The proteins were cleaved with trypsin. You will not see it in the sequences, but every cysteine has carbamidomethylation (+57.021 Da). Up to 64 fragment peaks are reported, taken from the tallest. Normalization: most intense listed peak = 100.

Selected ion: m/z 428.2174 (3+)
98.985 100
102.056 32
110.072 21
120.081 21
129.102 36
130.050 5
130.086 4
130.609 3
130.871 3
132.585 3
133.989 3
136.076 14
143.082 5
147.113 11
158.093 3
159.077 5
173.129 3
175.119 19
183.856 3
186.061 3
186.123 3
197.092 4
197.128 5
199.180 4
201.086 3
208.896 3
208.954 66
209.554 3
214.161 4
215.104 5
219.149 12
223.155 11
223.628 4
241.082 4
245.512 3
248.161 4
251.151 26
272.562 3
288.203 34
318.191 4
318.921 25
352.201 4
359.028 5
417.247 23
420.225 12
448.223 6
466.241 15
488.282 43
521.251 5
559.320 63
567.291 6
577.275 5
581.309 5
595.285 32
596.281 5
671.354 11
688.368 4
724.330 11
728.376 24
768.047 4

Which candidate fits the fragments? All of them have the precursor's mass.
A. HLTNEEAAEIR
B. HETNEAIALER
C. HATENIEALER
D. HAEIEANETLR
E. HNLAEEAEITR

Final answer: A, HLTNEEAAEIR. Count of matched b and y ions: 11 for A, 3 for B, 3 for C, 2 for D and 1 for E.

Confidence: 0.99
Fragment matches: E immonium at 102.056 | H immonium at 110.072 | y1-NH3 at 158.093 | y1 at 175.119 | a2 at 223.155 | b2 at 251.151 | y2 at 288.203 | b3 at 352.201 | y3 at 417.247 | b4 at 466.241 | y4 at 488.282 | y5 at 559.320 | a5 at 567.291 | b5-H2O at 577.275 | b5 at 595.285 | y6 at 688.368 | b6 at 724.330